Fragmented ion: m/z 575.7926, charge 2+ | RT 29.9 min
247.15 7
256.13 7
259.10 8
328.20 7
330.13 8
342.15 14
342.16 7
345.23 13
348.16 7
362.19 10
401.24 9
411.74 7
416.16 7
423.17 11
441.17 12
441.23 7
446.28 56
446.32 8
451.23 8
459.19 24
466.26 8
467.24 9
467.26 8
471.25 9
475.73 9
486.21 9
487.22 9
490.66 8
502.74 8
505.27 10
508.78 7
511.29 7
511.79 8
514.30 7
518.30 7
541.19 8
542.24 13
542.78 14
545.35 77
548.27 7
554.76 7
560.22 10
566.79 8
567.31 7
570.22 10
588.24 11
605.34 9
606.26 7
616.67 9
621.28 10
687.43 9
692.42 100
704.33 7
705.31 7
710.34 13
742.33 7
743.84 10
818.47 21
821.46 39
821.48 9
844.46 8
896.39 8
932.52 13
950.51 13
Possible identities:
#1 EAEEFVTAVR	99%
Mods: none
Bonds covered: 6 of 9
Fragment matches: 692.42 y6, 545.35 y5, 446.28 y4, 821.46 y7, 345.23 y3, 950.51 y8, 441.17 b4-H2O, 588.24 b5-H2O, 467.24 y8-NH3++, 330.13 b3, 566.79 precursor-H2O++, 247.15 internal FV, 328.20 y3-NH3, 705.31 b6

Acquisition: organism=Arabidopsis thaliana. Sample conditions: material: seedlings; time: 10 days; extract: anti-GFP immunoprecipitation. The peptides result from digestion with trypsin. Acquired on timsTOF Pro with CID.